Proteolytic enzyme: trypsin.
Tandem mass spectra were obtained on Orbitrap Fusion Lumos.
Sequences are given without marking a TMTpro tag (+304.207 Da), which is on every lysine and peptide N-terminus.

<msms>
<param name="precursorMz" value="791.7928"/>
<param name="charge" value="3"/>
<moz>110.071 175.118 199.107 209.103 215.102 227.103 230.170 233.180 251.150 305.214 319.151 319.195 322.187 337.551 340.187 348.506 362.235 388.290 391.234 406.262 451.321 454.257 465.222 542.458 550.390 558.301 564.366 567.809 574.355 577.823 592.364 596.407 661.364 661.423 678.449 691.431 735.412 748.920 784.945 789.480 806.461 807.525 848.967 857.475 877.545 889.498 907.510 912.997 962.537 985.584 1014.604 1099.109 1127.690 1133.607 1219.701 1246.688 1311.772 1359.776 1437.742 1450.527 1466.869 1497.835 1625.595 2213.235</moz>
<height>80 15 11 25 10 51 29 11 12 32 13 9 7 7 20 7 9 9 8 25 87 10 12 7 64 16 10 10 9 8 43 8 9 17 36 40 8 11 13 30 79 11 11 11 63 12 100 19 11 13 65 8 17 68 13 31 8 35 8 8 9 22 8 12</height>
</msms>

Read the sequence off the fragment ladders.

The uncharged mass of the precursor at m/z 791.7928 (3+) is 2372.357 Da.

y ladder as read from the C-terminus, with water plus a proton (19.018) as the base:
y1 451.321: +432.303 = K(+304.21)
y2 550.390: +99.069 = V
y3 678.449: +128.059 = Q
y5 877.545: +199.096 = a gap that may be A + Q (this step gives no order)
y6 1014.604: +137.059 = H
y7 1127.690: +113.086 = L/I
y ion 1466.869: +339.179 = a gap of unknown composition
Step from the last y ion to MH+: 906.49 = a gap of unknown composition

b series, reading in from the N-terminus, initial value a proton (1.007):
b1 406.262: +405.255 = T with the terminal +304.21
b3 592.364: +186.102 = a gap that may be S + V (this step gives no order)
b4 691.431: +99.067 = V
b5 806.461: +115.030 = D
b6 907.510: +101.049 = T
b8 1133.607: +226.097 = a gap that may be E + P (this step gives no order)
b9 1246.688: +113.081 = L/I
b10 1359.776: +113.088 = L/I

From these steps alone: T{186.102}VDT{226.097}LLH{199.096}QVK. I and L are not distinguished.

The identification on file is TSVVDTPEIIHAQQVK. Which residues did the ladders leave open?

SV weighs 186.100, for the gap of 186.102.
PE weighs 226.095, for the gap of 226.097.
AQ weighs 199.096, for the gap of 199.096.
The peptide's calculated mass is 2372.356 Da.

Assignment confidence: almost certain
Matched peaks: imm H 110.071, internal-TP 199.107, internal-HA 209.103, internal-VD 215.102, internal-PE 227.103, internal-IH 251.150, whole tag 305.214, internal-IHA 322.187, internal-PEI 340.187, b1 406.262, y1 451.321, internal-HAQQ 465.222, y2 550.390, a3 564.366, b3-18 574.355, b3 592.364, internal-PEIIHA 661.364, y3-17 661.423, y3 678.449, b4 691.431, b11^2 748.920, y4-17 789.480, b5 806.461, y5 877.545, b6-18 889.498, b6 907.510, y6 1014.604, y7 1127.690, b8 1133.607, b9 1246.688, b10 1359.776, y10 1466.869